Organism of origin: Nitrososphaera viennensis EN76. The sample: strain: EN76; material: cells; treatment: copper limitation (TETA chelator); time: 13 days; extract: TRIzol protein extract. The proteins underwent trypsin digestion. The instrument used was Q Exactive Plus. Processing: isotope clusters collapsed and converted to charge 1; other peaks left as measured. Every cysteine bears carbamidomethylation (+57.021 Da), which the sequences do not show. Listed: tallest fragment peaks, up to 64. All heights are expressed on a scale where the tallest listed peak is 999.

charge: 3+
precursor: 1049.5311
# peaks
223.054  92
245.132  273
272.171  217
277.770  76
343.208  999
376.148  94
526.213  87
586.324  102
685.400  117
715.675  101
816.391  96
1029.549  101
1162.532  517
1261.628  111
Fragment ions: 272.171 y2, 343.208 y3, 816.391 y7, 1162.532 y10, 245.132 b2, 685.400 b6
Match: MLVVELIIDTKDAMGANAVNTMCEAIAPR
Probability: 0.90
Mods: only the fixed ones
Theoretical neutral mass: 3145.5644 Da
Error: +2.3 ppm
Backbone bonds with an ion: 6 of 28
Source protein: 3-hydroxy-3-methylglutaryl coenzyme A reductase (mvaA, A0A060HJ69)
Position in protein: 167-195
Taxon: Nitrososphaera viennensis
Precursor neutral mass: 3145.571 Da
Residues the ladder does not order: M1-L2, V3-L6, I7-V19, N20-M22, C23-I26, P28-R29